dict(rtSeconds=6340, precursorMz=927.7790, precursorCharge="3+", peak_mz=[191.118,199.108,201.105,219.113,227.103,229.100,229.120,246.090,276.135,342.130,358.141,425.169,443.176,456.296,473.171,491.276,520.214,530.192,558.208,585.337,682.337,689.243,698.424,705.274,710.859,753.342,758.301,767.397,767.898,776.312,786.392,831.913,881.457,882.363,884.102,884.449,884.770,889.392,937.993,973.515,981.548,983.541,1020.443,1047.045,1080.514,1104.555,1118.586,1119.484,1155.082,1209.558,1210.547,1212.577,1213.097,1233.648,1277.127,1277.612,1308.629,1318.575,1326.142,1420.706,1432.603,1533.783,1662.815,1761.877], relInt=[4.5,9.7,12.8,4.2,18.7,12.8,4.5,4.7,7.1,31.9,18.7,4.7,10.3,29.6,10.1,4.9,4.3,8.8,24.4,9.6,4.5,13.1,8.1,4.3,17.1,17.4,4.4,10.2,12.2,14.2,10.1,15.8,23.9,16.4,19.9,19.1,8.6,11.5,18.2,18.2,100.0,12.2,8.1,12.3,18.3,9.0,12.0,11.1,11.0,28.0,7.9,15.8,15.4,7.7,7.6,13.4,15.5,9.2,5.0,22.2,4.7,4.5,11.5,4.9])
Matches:
  MPEDTDFAIVEIGMNHPGEIEPLAR [very strong]
Elemental formula: C121H189N31O40S2
Mass error: +0.1 ppm
Bonds covered: 18 of 24
Protein: UDP-N-acetylmuramoyl-tripeptide--D-alanyl-D-alanine ligase (murF, A1AZK5)
Protein positions: 149-173
Taxon: Paracoccus denitrificans
Measured neutral mass: 2780.315 Da
Fragment ions: 981.55 y9; 342.13 internal PED; 456.30 y4; 558.21 internal PEDTD; 881.46 y16++; 1420.71 y13; 884.10 y24+++; 227.10 internal PE; 358.14 b3; 937.99 y17++; 973.52 y18++; 710.86 y13++; 831.91 y15++; 1212.58 y22++; 689.24 b6; 201.11 a2; 229.10 b2; 1047.05 y19++; 767.90 y14++ isotope; 1118.59 y10; 1662.82 y15; 1119.48 b10; 1155.08 y21++; 443.18 internal PEDT; 767.40 y14++; 473.17 b4; 199.11 internal PE-CO; 585.34 y5; 1104.56 y20++; 1020.44 b9; 698.42 y6; 1277.13 y23++; 1761.88 y16; 491.28 y9++; 246.09 internal MN; 229.12 internal VE; 191.12 internal FA-CO; 1533.78 y14; 682.34 y12++; 705.27 internal PEDTDF; 219.11 internal FA

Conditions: The sample comes from Paracoccus denitrificans PD1222. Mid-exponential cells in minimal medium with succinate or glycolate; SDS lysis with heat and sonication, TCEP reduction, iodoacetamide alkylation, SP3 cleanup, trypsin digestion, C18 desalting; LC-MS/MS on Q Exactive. Recorded for this sample: strain: PD1222; material: cells; time: mid-exponential phase; extract: SDS lysate, tryptic peptides (SP3). The digest was prepared with trypsin. The mass spectrometer used for acquisition was Q Exactive.